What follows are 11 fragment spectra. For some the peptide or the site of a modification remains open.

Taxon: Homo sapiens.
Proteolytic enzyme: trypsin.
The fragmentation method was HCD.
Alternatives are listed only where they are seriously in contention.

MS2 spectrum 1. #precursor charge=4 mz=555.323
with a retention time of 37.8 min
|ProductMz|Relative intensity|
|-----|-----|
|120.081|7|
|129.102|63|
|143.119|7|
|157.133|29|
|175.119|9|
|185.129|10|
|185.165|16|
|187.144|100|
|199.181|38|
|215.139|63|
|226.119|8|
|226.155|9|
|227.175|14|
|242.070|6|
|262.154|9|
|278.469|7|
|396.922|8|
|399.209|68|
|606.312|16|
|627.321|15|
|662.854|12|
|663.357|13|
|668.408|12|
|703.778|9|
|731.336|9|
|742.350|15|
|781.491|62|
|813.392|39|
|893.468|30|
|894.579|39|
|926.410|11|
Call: KPKNVTLILVGNKADLDHSR
Confidence: confident
Not ruled out: nothing close
Explained intensity: 71%
Interpreted peaks: 187.144 is internal TL-CO, 399.209 is y3, 215.139 is internal TL, 781.491 is b7, 894.579 is b8, 813.392 is y7, 199.181 is internal LI-CO, 606.312 is y11^2, 627.321 is y5, 742.350 is y6, 227.175 is internal LI, 663.357 is y12^2 isotope, 668.408 is b6, 662.854 is y12^2, 262.154 is y2, 226.155 is b2, 175.119 is y1

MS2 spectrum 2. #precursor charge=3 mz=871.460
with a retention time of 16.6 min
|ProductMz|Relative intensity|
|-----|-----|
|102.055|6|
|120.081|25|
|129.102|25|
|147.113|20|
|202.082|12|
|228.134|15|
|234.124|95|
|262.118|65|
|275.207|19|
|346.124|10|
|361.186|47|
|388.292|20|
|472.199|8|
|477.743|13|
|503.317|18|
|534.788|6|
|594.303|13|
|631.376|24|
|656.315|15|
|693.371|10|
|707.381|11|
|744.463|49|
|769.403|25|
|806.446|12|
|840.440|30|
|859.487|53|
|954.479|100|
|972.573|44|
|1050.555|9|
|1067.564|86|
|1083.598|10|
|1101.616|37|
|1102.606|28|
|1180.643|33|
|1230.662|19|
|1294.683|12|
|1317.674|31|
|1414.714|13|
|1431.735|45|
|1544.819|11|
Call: NFVASHIANILNSEELDIQDLKK as its M+1 isotope
Confidence: fairly confident
Not ruled out: nothing close
Explained intensity: 91%
Interpreted peaks: 954.479 is b9, 234.124 is a2, 1067.564 is b10, 262.118 is b2, 859.487 is y7, 744.463 is y6, 361.186 is b3, 1431.735 is y12, 972.573 is y8, 1101.616 is y9, 1180.643 is b11, 1317.674 is y11, 840.440 is b8, 769.403 is b7, 120.081 is immonium F, 129.102 is y1-H2O, 631.376 is y5, 388.292 is y3, 147.113 is y1, 275.207 is y2, 1230.662 is y10, 503.317 is y4, 656.315 is b6, 228.134 is internal NI, 477.743 is b9^2, 1414.714 is y12-NH3, 1294.683 is b12, 202.082 is internal NS, 1544.819 is y13, 346.124 is internal SEE, 1083.598 is y9-H2O, 102.055 is immonium E

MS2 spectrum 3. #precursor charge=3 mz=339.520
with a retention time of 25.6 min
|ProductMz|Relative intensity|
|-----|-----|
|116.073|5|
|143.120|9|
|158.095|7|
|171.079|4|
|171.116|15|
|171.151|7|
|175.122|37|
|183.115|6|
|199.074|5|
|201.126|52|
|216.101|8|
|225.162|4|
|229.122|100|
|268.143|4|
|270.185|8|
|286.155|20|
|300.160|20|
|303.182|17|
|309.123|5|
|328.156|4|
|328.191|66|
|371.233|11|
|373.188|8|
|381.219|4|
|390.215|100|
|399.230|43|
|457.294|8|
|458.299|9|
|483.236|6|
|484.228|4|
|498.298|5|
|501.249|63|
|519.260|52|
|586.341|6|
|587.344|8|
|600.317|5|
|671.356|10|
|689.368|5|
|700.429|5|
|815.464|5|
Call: VEVAVESQR
Confidence: confident
Not ruled out: nothing close
Explained intensity: 88%
Interpreted peaks: 390.215 is y3, 229.122 is b2, 328.191 is b3, 501.249 is y4-H2O, 519.260 is y4, 201.126 is a2, 399.230 is b4, 175.122 is y1, 286.155 is y2-NH3, 300.160 is internal EVA, 303.182 is y2, 171.116 is internal VA, 371.233 is a4, 671.356 is y6-H2O, 143.120 is internal VA-CO, 216.101 is internal SQ, 373.188 is y3-NH3, 270.185 is internal VAV, 158.095 is y1-NH3, 600.317 is y5-H2O, 689.368 is y6, 498.298 is b5, 381.219 is b4-H2O

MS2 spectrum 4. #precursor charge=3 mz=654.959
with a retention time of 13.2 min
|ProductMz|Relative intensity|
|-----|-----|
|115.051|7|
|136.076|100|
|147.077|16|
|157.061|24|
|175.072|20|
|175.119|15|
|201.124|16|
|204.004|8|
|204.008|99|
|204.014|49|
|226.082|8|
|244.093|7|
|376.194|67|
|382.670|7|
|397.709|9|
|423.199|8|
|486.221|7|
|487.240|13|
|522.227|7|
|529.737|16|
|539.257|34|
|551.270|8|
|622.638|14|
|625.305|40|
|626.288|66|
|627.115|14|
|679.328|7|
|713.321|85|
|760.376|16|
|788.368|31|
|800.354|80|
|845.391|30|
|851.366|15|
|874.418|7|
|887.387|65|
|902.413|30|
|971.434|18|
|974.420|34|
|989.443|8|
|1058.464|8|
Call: PQNQGGYGVSSSSSSYGSGR as its M+1 isotope
Confidence: tentative
Not ruled out: PQN[Deamidated]QGGYGVSSSSSSYGSGR - doubtful; PQ[Deamidated]NQGGYGVSSSSSSYGSGR - doubtful; PQNQ[Deamidated]GGYGVSSSSSSYGSGR - doubtful
Interpreted peaks, taking the likeliest candidate: 136.076 is immonium Y, 713.321 is y7, 800.354 is y8, 376.194 is y4, 626.288 is y6, 887.387 is y9, 539.257 is y5, 974.420 is y10, 157.061 is internal SS-H2O, 175.072 is internal SS, 147.077 is internal SS-CO, 175.119 is y1, 115.051 is internal GG, 522.227 is y5-NH3

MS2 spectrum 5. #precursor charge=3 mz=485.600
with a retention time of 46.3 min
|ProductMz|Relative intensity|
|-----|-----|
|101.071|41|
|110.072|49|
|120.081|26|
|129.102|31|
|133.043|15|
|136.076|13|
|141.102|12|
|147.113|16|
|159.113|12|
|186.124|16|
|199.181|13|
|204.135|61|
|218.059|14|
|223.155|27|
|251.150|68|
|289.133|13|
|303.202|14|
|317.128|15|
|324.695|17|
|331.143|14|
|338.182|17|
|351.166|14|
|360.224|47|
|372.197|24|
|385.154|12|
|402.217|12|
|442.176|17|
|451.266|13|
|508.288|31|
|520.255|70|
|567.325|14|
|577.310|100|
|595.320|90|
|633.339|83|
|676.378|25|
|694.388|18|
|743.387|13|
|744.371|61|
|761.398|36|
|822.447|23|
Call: HLSLGSVQLC[Carbamidomethyl]GVGK
Confidence: confident
Not ruled out: nothing close
Explained intensity: 85%
Interpreted peaks: 577.310 is b6-H2O, 595.320 is b6, 633.339 is y6, 520.255 is y5, 251.150 is b2, 744.371 is y7-NH3, 204.135 is y2, 110.072 is immonium H, 360.224 is y4, 101.071 is immonium Q, 761.398 is y7, 508.288 is b5, 129.102 is y1-H2O, 223.155 is a2, 676.378 is b7-H2O, 822.447 is b8, 694.388 is b7, 338.182 is b3, 186.124 is y2-H2O, 147.113 is y1, 133.043 is immonium C(cam), 317.128 is internal C[Carbamidomethyl]GV, 567.325 is a6, 218.059 is internal C[Carbamidomethyl]G, 331.143 is internal LC[Carbamidomethyl]G, 303.202 is y3, 451.266 is b4, 402.217 is y12^3

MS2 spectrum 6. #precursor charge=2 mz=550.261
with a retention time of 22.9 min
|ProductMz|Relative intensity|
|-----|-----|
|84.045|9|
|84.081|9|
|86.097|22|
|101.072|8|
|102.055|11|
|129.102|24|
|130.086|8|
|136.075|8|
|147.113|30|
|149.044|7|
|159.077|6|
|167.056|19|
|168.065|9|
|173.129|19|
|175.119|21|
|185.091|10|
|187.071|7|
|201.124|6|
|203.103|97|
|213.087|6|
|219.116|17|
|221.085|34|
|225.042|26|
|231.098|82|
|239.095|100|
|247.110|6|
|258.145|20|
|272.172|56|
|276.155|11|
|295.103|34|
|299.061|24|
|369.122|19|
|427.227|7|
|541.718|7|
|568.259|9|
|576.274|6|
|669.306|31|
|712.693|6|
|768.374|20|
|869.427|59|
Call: TETVTYEEK
Confidence: confident
Not ruled out: nothing close
Explained intensity: 50%
Interpreted peaks: 203.103 is a2, 231.098 is b2, 869.427 is y7, 669.306 is y5, 147.113 is y1, 129.102 is y1-H2O, 768.374 is y6, 258.145 is y2-H2O, 173.129 is internal TV-CO, 102.055 is immonium E, 276.155 is y2, 84.081 is immonium K-NH3, 84.045 is immonium E-H2O, 568.259 is y4, 130.086 is y1-NH3, 136.075 is immonium Y, 201.124 is internal TV, 213.087 is b2-H2O

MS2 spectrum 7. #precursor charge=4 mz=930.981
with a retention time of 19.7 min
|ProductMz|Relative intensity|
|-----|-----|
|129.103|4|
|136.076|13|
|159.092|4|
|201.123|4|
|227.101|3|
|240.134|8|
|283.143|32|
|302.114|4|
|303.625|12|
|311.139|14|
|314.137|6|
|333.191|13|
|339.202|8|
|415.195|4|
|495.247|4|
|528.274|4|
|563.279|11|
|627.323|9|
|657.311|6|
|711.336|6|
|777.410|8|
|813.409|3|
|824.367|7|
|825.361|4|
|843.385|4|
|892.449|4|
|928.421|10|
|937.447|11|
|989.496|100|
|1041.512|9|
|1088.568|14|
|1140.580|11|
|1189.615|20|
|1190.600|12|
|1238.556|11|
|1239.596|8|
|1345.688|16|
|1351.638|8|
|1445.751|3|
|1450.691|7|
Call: YFPETWIWDLVVVNSAGVAEVGVTVPDTITEWK
Confidence: fairly confident
Not ruled out: nothing close
Explained intensity: 75%
Interpreted peaks: 989.496 is y8, 283.143 is a2, 1189.615 is y10, 1345.688 is y12, 1088.568 is y9, 311.139 is b2, 136.076 is immonium Y, 333.191 is y2, 1238.556 is b9, 563.279 is y4, 937.447 is b7, 777.410 is y6, 1351.638 is b10, 1450.691 is b11, 824.367 is b6, 657.311 is internal PDTITE, 314.137 is internal PDT, 201.123 is internal VT, 129.103 is y1-H2O, 302.114 is internal WD, 495.247 is y8^2, 415.195 is internal IWD, 892.449 is y7, 159.092 is immonium W, 227.101 is internal PE

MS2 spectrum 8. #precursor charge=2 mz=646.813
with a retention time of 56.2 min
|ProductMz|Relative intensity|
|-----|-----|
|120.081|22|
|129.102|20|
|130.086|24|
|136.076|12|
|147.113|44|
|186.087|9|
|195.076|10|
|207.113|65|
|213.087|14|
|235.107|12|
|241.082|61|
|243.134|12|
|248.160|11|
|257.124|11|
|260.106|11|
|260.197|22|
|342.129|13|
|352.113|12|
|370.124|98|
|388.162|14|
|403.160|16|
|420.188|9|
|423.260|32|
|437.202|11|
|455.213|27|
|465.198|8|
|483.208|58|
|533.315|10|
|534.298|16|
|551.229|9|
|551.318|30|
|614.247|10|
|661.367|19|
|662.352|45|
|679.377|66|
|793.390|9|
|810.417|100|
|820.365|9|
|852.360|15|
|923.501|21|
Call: [Gln->pyro-Glu]-QEELMQQYLK
Confidence: confident
Not ruled out: nothing close
Explained intensity: 79%
Interpreted peaks: 810.417 is y6, 370.124 is b3, 679.377 is y5, 241.082 is b2, 483.208 is b4, 662.352 is y5-NH3, 147.113 is y1, 423.260 is y3, 551.318 is y4, 455.213 is a4, 130.086 is y1-NH3, 260.197 is y2, 923.501 is y7, 129.102 is y1-H2O, 852.360 is b7-H2O, 213.087 is a2, 388.162 is internal MQQ, 342.129 is a3, 243.134 is internal EL, 136.076 is immonium Y, 352.113 is b3-H2O, 260.106 is internal MQ, 257.124 is internal QQ, 614.247 is b5, 793.390 is y6-NH3, 420.188 is internal QQY, 551.229 is internal MQQY, 465.198 is b4-H2O

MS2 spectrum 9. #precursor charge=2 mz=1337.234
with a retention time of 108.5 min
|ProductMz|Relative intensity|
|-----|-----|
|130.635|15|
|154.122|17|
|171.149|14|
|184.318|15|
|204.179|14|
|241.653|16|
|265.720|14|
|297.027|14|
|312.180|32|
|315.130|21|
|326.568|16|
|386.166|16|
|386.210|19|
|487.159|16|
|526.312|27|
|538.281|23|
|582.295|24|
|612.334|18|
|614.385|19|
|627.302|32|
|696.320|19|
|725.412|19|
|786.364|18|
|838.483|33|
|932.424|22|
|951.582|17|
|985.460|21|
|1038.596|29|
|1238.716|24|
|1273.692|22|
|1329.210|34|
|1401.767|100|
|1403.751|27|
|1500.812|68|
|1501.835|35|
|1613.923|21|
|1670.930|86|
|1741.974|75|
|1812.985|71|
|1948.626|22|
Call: GAAGEQLSFAAGLVYSLSLLQATLHR
Confidence: fairly confident
Not ruled out: nothing close
Explained intensity: 64%
Interpreted peaks: 1401.767 is y12, 1670.930 is y15, 1741.974 is y16, 1812.985 is y17, 1500.812 is y13, 838.483 is y7, 312.180 is y2, 627.302 is b7, 1038.596 is y9, 526.312 is y4, 1238.716 is y11, 932.424 is b10, 315.130 is internal GEQ, 985.460 is b11-H2O, 1613.923 is y14, 696.320 is b8-H2O, 725.412 is y6, 951.582 is y8, 386.166 is b5

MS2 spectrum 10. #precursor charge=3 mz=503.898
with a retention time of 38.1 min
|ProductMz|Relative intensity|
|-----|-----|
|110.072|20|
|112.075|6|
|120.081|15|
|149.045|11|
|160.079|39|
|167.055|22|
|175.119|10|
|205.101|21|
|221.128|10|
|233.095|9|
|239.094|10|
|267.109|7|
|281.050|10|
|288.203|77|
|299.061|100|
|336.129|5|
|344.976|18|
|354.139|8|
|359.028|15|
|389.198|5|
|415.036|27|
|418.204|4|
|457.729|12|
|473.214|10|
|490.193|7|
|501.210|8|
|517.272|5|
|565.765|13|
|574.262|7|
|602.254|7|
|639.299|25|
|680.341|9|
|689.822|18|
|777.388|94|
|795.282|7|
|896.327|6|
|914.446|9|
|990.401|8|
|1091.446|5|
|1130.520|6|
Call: MTFSEHPYNN[Deamidated]LR
Confidence: fairly confident
Not ruled out: nothing close
Explained intensity: 54%
Interpreted peaks: 777.388 is y6, 288.203 is y2, 639.299 is y10^2, 205.101 is a2, 110.072 is immonium H, 689.822 is y11^2, 120.081 is immonium F, 565.765 is y9^2, 457.729 is y7^2, 175.119 is y1, 233.095 is b2, 914.446 is y7, 680.341 is y5, 501.210 is internal FSEH, 354.139 is internal SEH, 490.193 is internal PYNN[Deamidated], 267.109 is internal EH, 1130.520 is y9, 389.198 is y6^2, 517.272 is y4, 336.129 is internal SEH-H2O

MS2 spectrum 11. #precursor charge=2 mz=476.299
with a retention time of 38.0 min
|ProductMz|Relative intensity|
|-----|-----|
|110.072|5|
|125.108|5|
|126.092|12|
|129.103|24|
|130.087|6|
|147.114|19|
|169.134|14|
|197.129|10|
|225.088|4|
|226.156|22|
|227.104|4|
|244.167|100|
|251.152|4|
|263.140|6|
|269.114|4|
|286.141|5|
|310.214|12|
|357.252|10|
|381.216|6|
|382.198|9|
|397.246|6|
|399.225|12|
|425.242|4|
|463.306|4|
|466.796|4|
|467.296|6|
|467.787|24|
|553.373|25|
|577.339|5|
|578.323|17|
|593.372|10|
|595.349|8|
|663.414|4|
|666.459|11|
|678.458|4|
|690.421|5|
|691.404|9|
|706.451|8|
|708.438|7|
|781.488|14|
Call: [Acetyl]-KDIPVLPK
Confidence: confident
Not ruled out: nothing close
Explained intensity: 83%
Interpreted peaks: 244.167 is y2, 553.373 is y5, 467.787 is prec-NH3^2, 129.103 is y1-H2O, 226.156 is y2-H2O, 147.114 is y1, 578.323 is b5-NH3, 169.134 is internal PV-CO, 781.488 is y7, 399.225 is b3, 310.214 is internal IPV, 666.459 is y6, 197.129 is internal PV, 357.252 is y3, 382.198 is b3-NH3, 691.404 is b6-NH3, 595.349 is b5, 708.438 is b6, 130.087 is y1-NH3, 467.296 is prec-H2O^2, 381.216 is b3-H2O, 690.421 is b6-H2O, 577.339 is b5-H2O, 286.141 is b2, 425.242 is internal DIPV, 269.114 is b2-NH3